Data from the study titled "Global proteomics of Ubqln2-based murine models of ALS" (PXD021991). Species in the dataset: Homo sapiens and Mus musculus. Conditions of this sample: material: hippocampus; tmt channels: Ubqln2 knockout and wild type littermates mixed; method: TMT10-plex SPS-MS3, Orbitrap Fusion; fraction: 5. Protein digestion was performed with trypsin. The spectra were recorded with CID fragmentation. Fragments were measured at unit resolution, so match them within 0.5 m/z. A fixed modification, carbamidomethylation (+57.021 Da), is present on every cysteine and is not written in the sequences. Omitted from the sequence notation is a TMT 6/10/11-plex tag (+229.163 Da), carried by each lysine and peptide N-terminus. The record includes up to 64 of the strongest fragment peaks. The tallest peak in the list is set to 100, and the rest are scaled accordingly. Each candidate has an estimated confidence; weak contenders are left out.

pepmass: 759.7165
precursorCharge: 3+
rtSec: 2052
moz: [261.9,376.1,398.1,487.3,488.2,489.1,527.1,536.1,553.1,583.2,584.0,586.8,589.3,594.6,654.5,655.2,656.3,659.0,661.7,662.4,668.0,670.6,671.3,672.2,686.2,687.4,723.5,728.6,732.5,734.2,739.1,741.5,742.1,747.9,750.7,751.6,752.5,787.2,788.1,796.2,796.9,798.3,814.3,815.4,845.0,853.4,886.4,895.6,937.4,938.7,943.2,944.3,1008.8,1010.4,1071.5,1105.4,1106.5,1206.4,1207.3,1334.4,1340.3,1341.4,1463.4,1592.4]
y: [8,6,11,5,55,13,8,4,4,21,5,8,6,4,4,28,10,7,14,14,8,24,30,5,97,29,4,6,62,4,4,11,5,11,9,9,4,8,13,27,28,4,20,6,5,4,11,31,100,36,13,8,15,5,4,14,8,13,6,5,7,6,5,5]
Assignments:
937.4: b7
686.2: y6
732.5: b12 2+
488.2: y4
895.6: b15 2+
671.3: y12 2+
687.4: y6 13C
796.2: b13 2+ or y7-H2O
583.2: b3
814.3: y7
1008.8: b17 2+
661.7: y12-H2O 2+
1105.4: b9
1206.4: b10
943.2: y8
489.1: y4 13C
886.4: b15-H2O 2+
586.8: y10 2+
668.0: b11 2+
1106.5: b9 13C
527.1: y9-H2O 2+
787.2: b13-H2O 2+
944.3: y8 13C
261.9: y2
659.0: b11-H2O 2+
1340.3: y12
1341.4: y12 13C
815.4: y7 13C
1207.3: b10 13C
589.3: y5
845.0: b14 2+
584.0: b3 13C
734.2: b5-NH3
1071.5: y9
553.1: b9 2+
536.1: y9 2+
594.6: b10-H2O 2+
Top hit: PQQPAGEPATQEQPTPESR (high, 99%)
PTMs: only the fixed ones | Elemental formula: C93[13C]4H154N27[15N]O35 | Bonds covered: 10 of 18 | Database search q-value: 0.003 | Protein's organism: Mus musculus | Order not fixed by the main ion series: P1-Q3, P4-E7, P8-A9, P16-E17, S18-R19